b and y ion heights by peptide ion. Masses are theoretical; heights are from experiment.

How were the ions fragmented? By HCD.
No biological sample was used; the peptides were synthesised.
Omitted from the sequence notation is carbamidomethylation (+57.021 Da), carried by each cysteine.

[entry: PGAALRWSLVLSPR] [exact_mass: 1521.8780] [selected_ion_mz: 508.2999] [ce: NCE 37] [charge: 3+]
m/e	RelativeIntensity	Ion
155.081	0.13	b2
175.119	0.18	y1
226.119	0.12	b3
272.172	0.03	y2
297.156	0.02	b4
359.204	0.03	y3
420.230	0.02	b8^2+
472.288	0.10	y4
571.356	0.08	y5
613.872	0.02	y10^2+
649.391	0.10	y11^2+
684.440	0.03	y6
684.909	0.21	y12^2+
713.420	1.00	y13^2+
771.472	0.08	y7
839.452	0.02	b8
952.536	0.02	b9
957.552	0.09	y8

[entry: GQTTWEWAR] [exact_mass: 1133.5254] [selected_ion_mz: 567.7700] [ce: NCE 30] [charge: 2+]
m/e	RelativeIntensity	Ion
175.119	0.10	y1
186.087	0.48	b2
246.156	0.12	y2
287.135	0.11	b3
374.182	0.04	y5^2+
388.183	0.01	b4
424.706	0.02	y6^2+
432.235	0.29	y3
475.230	0.01	y7^2+
561.278	0.43	y4
747.357	0.72	y5
848.405	0.57	y6
949.453	1.00	y7

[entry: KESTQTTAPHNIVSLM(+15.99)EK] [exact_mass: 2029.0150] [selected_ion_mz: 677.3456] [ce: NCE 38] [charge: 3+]
m/e	RelativeIntensity	Ion
147.113	0.53	y1
212.099	0.20	y3^2+
258.145	0.94	b2
276.155	0.41	y2
345.177	0.09	b3
423.191	0.57	y3
446.225	0.04	b4
536.275	0.23	y4
541.267	0.55	b10^2+
543.784	0.30	y9^2+
574.283	0.20	b5
592.311	0.40	y10^2+
598.289	1.00	b11^2+
623.307	0.67	y5
627.829	0.05	y11^2+
654.831	0.39	b12^2+
675.331	0.12	b6
678.353	0.04	y12^2+
704.365	0.15	b13^2+
722.375	0.61	y6
728.877	0.04	y13^2+
747.881	0.10	b14^2+
776.378	0.14	b7
835.459	0.26	y7
847.416	0.84	b8
944.468	0.15	b9
949.502	0.48	y8
1081.527	0.04	b10
1086.561	0.20	y9
1183.614	0.41	y10
1254.651	0.06	y11
1355.699	0.03	y12

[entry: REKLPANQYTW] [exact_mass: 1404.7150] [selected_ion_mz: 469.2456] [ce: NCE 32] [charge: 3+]
m/e	RelativeIntensity	Ion
205.097	1.00	y1
264.169	0.10	b4^2+
286.151	0.11	b2
306.145	0.28	y2
312.695	0.05	b5^2+
348.214	0.19	b6^2+
405.235	0.11	b7^2+
414.246	0.53	b3
469.264	0.63	b8^2+
527.330	0.44	b4
550.796	0.24	b9^2+
601.320	0.12	b10^2+
695.420	0.16	b6
809.463	0.20	b7
937.521	0.12	b8

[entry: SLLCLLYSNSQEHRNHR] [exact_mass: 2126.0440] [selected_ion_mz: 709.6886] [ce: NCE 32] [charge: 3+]
m/e	RelativeIntensity	Ion
175.119	0.25	y1
201.123	0.60	b2
312.178	0.03	y2
314.207	0.16	b3
360.194	0.05	y5^2+
426.221	0.04	y3
474.238	0.07	b4
488.745	0.01	y7^2+
532.261	0.04	y8^2+
587.322	0.05	b5
589.282	0.08	y9^2+
632.798	0.34	y10^2+
714.330	0.91	y11^2+
719.381	0.07	y5
770.872	0.99	y12^2+
827.414	0.81	y13^2+
907.429	1.00	y14^2+
908.444	0.43	b15^2+
950.502	0.01	b8
963.971	0.52	y15^2+
976.482	0.01	y7

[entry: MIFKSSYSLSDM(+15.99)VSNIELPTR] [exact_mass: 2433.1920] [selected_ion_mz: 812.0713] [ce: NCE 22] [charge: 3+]
m/e	RelativeIntensity	Ion
175.119	0.25	y1
245.132	0.19	b2
276.167	0.09	y2
308.177	0.14	y5^2+
373.219	1.00	y3
486.303	0.42	y4
615.346	0.61	y5
630.302	0.23	b11^2+
689.338	0.11	y12^2+
694.359	0.09	b6
703.820	0.45	b12^2+
728.430	0.19	y6
745.880	0.09	y13^2+
753.354	0.15	b13^2+
789.396	0.13	y14^2+
842.473	0.21	y7
853.892	0.12	b15^2+
910.434	0.43	b16^2+
929.505	0.80	y8
974.955	0.17	b17^2+
1028.573	0.13	y9
1031.497	0.22	b18^2+
1057.539	0.25	b9

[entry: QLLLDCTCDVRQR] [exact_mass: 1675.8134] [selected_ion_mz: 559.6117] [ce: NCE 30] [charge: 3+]
m/e	RelativeIntensity	Ion
175.119	0.09	y1
242.150	0.11	b2
279.677	0.26	y4^2+
303.178	0.03	y2
355.234	0.05	b3
417.206	0.03	y6^2+
467.730	0.07	y7^2+
547.745	0.55	y8^2+
558.347	0.09	y4
605.259	0.98	y9^2+
661.801	0.85	y10^2+
718.343	1.00	y11^2+
751.858	0.01	b12^2+
774.885	0.08	y12^2+
934.452	0.02	y7

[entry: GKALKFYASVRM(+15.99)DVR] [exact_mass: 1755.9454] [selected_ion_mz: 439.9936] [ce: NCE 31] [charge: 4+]
m/e	RelativeIntensity	Ion
175.119	0.08	y1
186.124	0.16	b2
249.674	0.01	b5^2+
257.161	0.08	b3
274.187	1.00	y2
323.208	0.05	b6^2+
346.679	0.01	y5^2+
370.245	0.08	b4
371.522	0.01	y9^3+
389.214	0.01	y3
396.213	0.01	y6^2+
404.739	0.01	b7^2+
420.545	0.01	y10^3+
439.729	0.10	y7^2+
463.243	0.11	y11^3+
475.248	0.25	y8^2+
495.262	0.03	b13^3+
498.340	0.04	b5
500.938	0.03	y12^3+
524.617	0.16	y13^3+
533.308	0.01	b10^2+
536.250	0.01	y4
556.779	0.27	y9^2+
630.314	0.25	y10^2+
645.408	0.01	b6
694.361	0.11	y11^2+
750.903	0.01	y12^2+

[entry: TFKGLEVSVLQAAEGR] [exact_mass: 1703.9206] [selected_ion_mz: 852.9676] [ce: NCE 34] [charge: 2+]
m/e	RelativeIntensity	Ion
175.119	0.31	y1
232.140	0.18	y2
249.123	0.11	b2
361.183	0.13	y3
434.240	0.22	b4
503.257	0.11	y5
547.324	0.12	b5
631.316	0.11	y6
728.910	0.49	y14^2+
744.400	0.24	y7
843.468	0.23	y8
930.500	0.72	y9
1029.569	0.59	y10
1158.611	0.66	y11
1271.695	0.18	y12
1328.717	1.00	y13
1456.812	0.15	y14

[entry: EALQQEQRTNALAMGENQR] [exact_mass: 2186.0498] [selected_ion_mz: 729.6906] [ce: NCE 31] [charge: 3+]
m/e	RelativeIntensity	Ion
175.119	0.06	y1
201.087	0.33	b2
303.178	0.02	y2
314.171	0.10	b3
367.666	0.08	y6^2+
403.185	0.02	y7^2+
417.220	0.11	y3
442.230	0.05	b4
459.727	0.01	y8^2+
542.773	0.03	b9^2+
546.263	0.08	y4
570.288	0.02	b5
599.794	0.08	b10^2+
603.284	0.70	y5
635.313	0.29	b11^2+
680.841	0.13	y12^2+
691.855	0.02	b12^2+
699.331	0.02	b6
727.373	0.02	b13^2+
734.325	0.70	y6
744.870	0.27	y13^2+
805.362	1.00	y7
809.392	0.38	y14^2+
873.421	0.64	y15^2+
918.446	0.30	y8
937.450	0.43	y16^2+
983.490	0.01	b8
989.483	0.10	y9
993.992	0.16	y17^2+
1103.526	0.04	y10
1198.581	0.01	b10
1204.574	0.02	y11
1269.618	0.05	b11
1453.739	0.01	b13

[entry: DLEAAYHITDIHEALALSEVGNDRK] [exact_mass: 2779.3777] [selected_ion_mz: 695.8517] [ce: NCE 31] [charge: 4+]
m/e	RelativeIntensity	Ion
147.113	0.05	y1
152.111	0.03	y2^2+
229.118	0.60	b2
266.646	0.02	y4^2+
295.156	0.14	y5^2+
303.214	0.21	y2
344.690	0.35	y6^2+
358.161	0.32	b3
409.212	0.05	y7^2+
418.241	0.04	y3
429.198	0.15	b4
452.728	0.16	y8^2+
500.235	0.11	b5
509.270	0.08	y9^2+
513.602	0.19	y14^3+
527.251	0.01	b14^3+
532.284	0.13	y4
544.788	0.07	y10^2+
551.297	0.37	y15^3+
589.305	1.00	y5
601.330	0.05	y11^2+
623.322	0.04	y17^3+
636.849	0.12	y12^2+
655.330	0.02	b18^3+
661.016	0.05	y18^3+
663.298	0.03	b6
688.374	0.44	y6
690.333	0.11	b12^2+
698.344	0.01	b19^3+
701.370	0.23	y13^2+
706.703	0.24	y19^3+
750.374	0.02	b21^3+
754.854	0.12	b13^2+
761.057	0.18	y20^3+
769.900	0.12	y14^2+
784.736	0.16	y21^3+
790.373	0.23	b14^2+
800.357	0.06	b7
808.415	0.29	y22^3+
817.416	0.18	y7
826.442	0.06	y15^2+
846.915	0.21	b15^2+
851.430	0.35	y23^3+
882.434	0.33	b16^2+
883.955	0.07	y16^2+
904.448	0.31	y8
913.441	0.06	b8
934.479	0.13	y17^2+
938.976	0.08	b17^2+
982.492	0.06	b18^2+
991.021	0.10	y18^2+
1014.489	0.03	b9
1017.532	0.11	y9
1047.013	0.03	b19^2+
1059.551	0.05	y19^2+
1088.569	0.11	y10
1129.516	0.16	b10
1201.654	0.03	y11
1242.600	0.06	b11
1272.691	0.04	y12
1401.733	0.01	y13

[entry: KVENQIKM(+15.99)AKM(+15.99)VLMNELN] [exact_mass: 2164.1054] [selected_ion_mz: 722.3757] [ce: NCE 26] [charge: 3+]
m/e	RelativeIntensity	Ion
133.061	0.54	y1
246.145	0.19	y2
712.399	0.19	b6
716.886	0.13	b12^2+
773.428	0.23	b13^2+
838.948	0.37	b14^2+
895.970	0.28	b15^2+
960.491	1.00	b16^2+
1017.033	0.20	b17^2+

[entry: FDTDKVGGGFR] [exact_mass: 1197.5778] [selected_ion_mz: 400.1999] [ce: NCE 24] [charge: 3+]
m/e	RelativeIntensity	Ion
175.119	0.02	y1
190.108	0.01	y3^2+
218.619	0.01	y4^2+
247.130	0.01	y5^2+
263.103	0.17	b2
296.664	0.01	y6^2+
322.187	0.01	y2
353.674	0.01	b6^2+
360.711	0.20	y7^2+
364.150	0.01	b3
379.209	0.03	y3
382.185	0.01	b7^2+
418.225	0.12	y8^2+
436.230	0.08	y4
468.749	0.68	y9^2+
479.177	0.02	b4
493.252	0.71	y5
526.262	1.00	y10^2+
592.320	0.36	y6
607.272	0.01	b5
706.341	0.01	b6
720.415	0.05	y7
835.442	0.03	y8
877.405	0.01	b9

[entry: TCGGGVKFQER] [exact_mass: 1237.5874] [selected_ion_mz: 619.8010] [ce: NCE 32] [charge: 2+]
m/e	RelativeIntensity	Ion
175.119	0.19	y1
262.086	0.33	b2
304.162	0.05	y2
319.107	0.05	b3
354.195	0.02	y5^2+
376.129	0.02	b4
432.220	0.11	y3
433.150	0.02	b5
460.751	0.07	y8^2+
489.262	0.42	y9^2+
532.218	0.05	b6
569.277	0.73	y10^2+
579.289	0.30	y4
660.313	0.02	b7
707.383	0.38	y5
806.452	0.08	y6
863.473	0.12	y7
920.495	0.19	y8
935.440	0.02	b9
977.516	1.00	y9
1064.483	0.03	b10
1137.547	0.04	y10